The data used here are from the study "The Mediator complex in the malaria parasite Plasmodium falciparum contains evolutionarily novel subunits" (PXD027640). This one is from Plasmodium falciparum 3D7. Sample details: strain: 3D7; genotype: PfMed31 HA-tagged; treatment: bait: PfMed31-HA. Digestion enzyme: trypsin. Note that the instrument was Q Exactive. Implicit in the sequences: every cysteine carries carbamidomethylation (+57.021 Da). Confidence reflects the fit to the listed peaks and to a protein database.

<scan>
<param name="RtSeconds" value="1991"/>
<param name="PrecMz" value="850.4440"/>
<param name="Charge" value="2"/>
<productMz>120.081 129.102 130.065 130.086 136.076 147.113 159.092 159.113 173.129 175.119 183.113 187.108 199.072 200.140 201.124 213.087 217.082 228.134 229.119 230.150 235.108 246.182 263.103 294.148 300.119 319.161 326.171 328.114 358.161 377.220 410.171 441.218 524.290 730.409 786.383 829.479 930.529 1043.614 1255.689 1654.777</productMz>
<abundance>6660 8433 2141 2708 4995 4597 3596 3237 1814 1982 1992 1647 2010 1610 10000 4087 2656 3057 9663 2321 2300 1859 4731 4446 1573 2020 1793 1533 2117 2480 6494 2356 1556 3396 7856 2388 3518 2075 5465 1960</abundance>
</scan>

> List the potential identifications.
VEESPDLTVNLQEVK (very strong, 99%)

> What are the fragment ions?
129.102 (y_1-18) | 130.086 (y_1-17) | 147.113 (y_1) | 201.124 (a_2) | 229.119 (b_2) | 246.182 (y_2) | 300.119 (internal-SPD) | 326.171 (internal-PDL) | 358.161 (b_3) | 730.409 (y_6) | 829.479 (y_7) | 930.529 (y_8) | 1043.614 (y_9) | 1255.689 (y_11)

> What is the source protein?
Helicase SKI2W, putative (PF3D7_0909900, Q8I353), residues 1248 to 1262.

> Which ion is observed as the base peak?
The annotation at m/z 201.124 is a_2, which stands for the first 2 residues (VE), charge 1+, minus CO.

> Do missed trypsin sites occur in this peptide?
The peptide contains none.